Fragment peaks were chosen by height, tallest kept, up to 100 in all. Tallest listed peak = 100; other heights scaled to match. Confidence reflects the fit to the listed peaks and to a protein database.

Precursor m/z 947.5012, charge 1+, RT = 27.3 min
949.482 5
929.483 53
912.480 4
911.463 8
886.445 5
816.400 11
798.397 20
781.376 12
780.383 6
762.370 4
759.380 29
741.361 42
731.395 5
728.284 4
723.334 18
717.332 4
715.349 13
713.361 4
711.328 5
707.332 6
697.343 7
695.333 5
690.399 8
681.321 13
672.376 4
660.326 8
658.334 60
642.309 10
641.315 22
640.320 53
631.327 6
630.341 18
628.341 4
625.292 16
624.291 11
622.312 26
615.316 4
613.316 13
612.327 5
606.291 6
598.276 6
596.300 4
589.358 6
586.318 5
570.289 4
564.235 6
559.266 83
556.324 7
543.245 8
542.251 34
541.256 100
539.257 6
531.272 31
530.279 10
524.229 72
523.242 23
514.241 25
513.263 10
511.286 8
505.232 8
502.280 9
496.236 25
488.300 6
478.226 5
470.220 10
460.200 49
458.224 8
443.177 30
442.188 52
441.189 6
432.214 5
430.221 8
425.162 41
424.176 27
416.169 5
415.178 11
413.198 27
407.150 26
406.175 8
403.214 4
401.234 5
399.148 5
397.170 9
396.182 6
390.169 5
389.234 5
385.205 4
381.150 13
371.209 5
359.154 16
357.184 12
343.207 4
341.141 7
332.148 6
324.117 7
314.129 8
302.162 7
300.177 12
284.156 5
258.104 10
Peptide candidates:
1. QETTVVTGL (prob. 99%)
Molecular formula: C40H70N10O16
Monoisotopic mass: 946.4971 Da
Error: -3.4 ppm
Intensity explained: 51%
Organism: Homo sapiens
Peak annotations: 258.104 is b(2), 359.154 is b(3), 389.234 is y(4), 401.234 is internal TTVV, 442.188 is b(4)-18, 443.177 is b(4)-17, 460.200 is b(4), 488.300 is y(5), 531.272 is a(5), 541.256 is b(5)-18, 542.251 is b(5)-17, 543.245 is b(5)-17 M+1, 559.266 is b(5), 589.358 is y(6), 630.341 is a(6), 640.320 is b(6)-18, 641.315 is b(6)-17, 642.309 is b(6)-17 M+1, 658.334 is b(6), 672.376 is y(7)-18, 690.399 is y(7), 731.395 is a(7), 741.361 is b(7)-18, 759.380 is b(7), 798.397 is b(8)-18, 816.400 is b(8), 929.483 is p-18

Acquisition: The sample originates from Homo sapiens. The sample: material: pleural effusion cells; clinical group: epithelioid malignant pleural mesothelioma; extract: HLA class I peptides (W6/32 immunoprecipitation). The spectra come from peptides that were not subjected to protease digestion. Measured on Bruker Daltonics timsTOF series.